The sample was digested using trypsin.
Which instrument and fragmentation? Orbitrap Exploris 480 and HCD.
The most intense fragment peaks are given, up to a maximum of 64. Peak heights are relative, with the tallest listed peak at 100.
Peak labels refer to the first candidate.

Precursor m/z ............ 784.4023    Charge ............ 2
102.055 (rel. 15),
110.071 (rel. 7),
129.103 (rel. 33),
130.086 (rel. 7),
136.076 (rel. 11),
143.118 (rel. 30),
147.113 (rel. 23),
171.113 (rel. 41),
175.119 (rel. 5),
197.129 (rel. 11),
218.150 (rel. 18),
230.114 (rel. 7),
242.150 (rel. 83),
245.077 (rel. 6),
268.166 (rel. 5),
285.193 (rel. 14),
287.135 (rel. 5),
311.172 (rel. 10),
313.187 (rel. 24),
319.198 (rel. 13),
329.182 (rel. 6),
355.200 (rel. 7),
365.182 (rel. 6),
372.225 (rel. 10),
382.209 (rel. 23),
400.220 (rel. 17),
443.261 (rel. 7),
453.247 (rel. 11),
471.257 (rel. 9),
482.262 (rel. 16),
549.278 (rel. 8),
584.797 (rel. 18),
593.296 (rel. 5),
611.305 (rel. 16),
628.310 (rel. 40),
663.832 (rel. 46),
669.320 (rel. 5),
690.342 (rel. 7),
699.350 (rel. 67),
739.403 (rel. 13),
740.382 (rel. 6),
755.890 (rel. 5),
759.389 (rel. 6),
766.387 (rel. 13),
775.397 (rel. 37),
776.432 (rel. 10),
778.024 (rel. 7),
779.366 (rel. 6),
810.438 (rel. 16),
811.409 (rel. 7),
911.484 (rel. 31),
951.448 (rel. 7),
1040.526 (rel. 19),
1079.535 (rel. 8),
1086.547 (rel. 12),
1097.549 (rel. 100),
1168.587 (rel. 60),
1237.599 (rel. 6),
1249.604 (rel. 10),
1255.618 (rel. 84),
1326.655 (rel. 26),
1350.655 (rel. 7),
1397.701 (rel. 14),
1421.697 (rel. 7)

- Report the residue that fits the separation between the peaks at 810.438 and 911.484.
  The observed gap, 101.046, agrees with the residue mass of threonine (T), 101.048.

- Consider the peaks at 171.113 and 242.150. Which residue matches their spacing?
  The spacing comes out at 71.037. That corresponds to alanine (A), residue mass 71.037.

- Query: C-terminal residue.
  K = lysine.

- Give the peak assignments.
  Imm-E at 102.055, y1-H2O at 129.103, y1-NH3 at 130.086, Imm-Y at 136.076, a2 at 143.118, y1 at 147.113, b2 at 171.113, y2 at 218.150, internal-AAS at 230.114, b3 at 242.150, a4 at 285.193, internal-ASAG at 287.135, internal-AKE-H2O at 311.172, b4 at 313.187, y3 at 319.198, internal-AKE at 329.182, a5 at 372.225, b5-H2O at 382.209, b5 at 400.220, a6 at 443.261, b6-H2O at 453.247, b6 at 471.257, y4 at 482.262, y10++ at 549.278, y11++ at 584.797, y5-H2O at 593.296, y5 at 611.305, y12++ at 628.310, y13++ at 663.832, y14-H2O++ at 690.342, y14++ at 699.350, y6 at 739.403, y15++ at 755.890, prec-H2O++ at 775.397, y7 at 810.438, y8 at 911.484, y9 at 1040.526, y10-H2O at 1079.535, b12 at 1086.547, y10 at 1097.549, y11 at 1168.587, y12-H2O at 1237.599, b13 at 1249.604, y12 at 1255.618, y13 at 1326.655, b14 at 1350.655, y14 at 1397.701, b15 at 1421.697

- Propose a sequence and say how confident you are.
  {"GLAASAGETAKEYTAK": "99%"}

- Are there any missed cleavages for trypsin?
  Yes, 1: after K11.

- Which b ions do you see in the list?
  b2, b3, b4, b5, b6, b12, b13, b14 and b15.